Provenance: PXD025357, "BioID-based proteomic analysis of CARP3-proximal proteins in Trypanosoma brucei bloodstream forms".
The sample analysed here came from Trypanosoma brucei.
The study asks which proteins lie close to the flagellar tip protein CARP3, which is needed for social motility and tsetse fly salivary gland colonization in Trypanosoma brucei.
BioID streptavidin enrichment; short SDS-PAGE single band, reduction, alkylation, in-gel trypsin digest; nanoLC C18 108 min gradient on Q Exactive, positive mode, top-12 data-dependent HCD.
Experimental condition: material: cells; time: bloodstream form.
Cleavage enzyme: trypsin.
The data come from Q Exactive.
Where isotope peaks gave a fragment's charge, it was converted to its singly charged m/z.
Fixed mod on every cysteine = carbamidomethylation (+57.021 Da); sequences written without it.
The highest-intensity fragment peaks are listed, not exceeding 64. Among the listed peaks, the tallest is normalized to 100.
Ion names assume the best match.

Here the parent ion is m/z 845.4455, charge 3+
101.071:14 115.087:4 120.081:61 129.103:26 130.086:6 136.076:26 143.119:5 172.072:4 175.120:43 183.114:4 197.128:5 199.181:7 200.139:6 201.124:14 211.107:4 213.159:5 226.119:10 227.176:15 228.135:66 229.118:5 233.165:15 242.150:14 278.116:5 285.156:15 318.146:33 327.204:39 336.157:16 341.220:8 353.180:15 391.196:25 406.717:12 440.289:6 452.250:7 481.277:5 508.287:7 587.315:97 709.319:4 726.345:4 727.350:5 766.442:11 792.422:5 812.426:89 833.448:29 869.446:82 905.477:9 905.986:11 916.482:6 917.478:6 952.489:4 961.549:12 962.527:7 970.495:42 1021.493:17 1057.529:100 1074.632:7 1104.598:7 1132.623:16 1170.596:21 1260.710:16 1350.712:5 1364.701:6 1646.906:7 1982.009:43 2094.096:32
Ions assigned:
  175.120 y1 +R
  391.196 y3 +TD
  587.315 y5 +PV
  812.426 y7 +PQ
  406.717 y7++
  869.446 y8 +G
  970.495 y9 +T
  1057.529 y10 +S
  336.157 b3 +STF
  726.345 b6 +INY
  285.156 y5-H2O++
  952.489 y9-H2O
  318.146 b3-H2O
  709.319 b6-NH3
  172.072 GN internal
  183.114 LS-H2O internal
  197.128 PV internal
  199.181 LL-CO internal
  200.139 IN-CO internal
  201.124 LS internal
  226.119 PQ internal
  227.176 LL internal
  228.135 IN internal
  242.150 LQ internal
  278.116 NY internal
  341.220 NLL internal
  101.071 immonium Q
  120.081 immonium F
  136.076 immonium Y
Proposed sequence: STFINYLLQGNLLSTGPQPVTDR, very likely
Molecular formula: C113H180N30O36
Backbone bonds with an ion: 9 of 22
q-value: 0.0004
Protein match: Sarcoplasmic reticulum glycoprotein, putative (Tb04.1H19.730, Q584E9)
Neutral mass: 2533.315 Da